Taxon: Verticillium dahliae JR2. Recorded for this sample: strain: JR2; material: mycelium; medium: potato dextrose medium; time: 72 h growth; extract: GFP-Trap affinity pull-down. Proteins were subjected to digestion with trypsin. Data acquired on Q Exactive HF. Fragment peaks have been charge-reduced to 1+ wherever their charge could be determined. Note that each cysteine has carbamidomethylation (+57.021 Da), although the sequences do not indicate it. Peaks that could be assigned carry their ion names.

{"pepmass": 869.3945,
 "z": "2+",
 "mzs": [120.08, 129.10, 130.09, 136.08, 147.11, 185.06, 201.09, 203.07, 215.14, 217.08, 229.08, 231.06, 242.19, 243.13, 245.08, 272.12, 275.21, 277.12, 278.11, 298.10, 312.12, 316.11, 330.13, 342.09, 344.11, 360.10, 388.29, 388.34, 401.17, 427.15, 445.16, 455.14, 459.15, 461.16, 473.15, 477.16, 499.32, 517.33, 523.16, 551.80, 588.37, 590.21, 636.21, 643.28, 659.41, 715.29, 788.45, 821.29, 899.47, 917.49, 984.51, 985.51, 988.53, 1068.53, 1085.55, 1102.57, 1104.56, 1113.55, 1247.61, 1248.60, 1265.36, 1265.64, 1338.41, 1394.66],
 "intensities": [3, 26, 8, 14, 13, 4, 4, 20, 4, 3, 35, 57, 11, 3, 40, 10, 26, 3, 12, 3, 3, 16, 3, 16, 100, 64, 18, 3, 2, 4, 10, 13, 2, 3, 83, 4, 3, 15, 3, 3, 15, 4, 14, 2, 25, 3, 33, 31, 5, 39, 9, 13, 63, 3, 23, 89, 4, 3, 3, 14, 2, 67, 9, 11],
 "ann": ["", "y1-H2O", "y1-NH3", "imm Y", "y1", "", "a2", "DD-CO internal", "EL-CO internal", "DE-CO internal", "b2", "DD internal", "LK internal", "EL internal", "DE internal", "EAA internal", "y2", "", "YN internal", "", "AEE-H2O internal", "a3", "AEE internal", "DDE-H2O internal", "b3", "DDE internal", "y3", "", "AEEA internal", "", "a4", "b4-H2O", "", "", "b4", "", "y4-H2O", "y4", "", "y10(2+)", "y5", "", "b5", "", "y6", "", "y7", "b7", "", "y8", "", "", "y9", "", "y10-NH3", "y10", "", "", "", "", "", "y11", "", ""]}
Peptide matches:
#1 [Acetyl]-ADDEYNAEEAAELKK, 99%
Calculated monoisotopic mass: 1736.7741 Da; Cleavages seen: 13 of 14; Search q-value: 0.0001; From protein: 40S ribosomal protein S15 (BJF96_g7752, A0A2J8ES41); Residues: 2-16; Organism: Verticillium dahliae; Order not fixed by the main ion series: A1-D2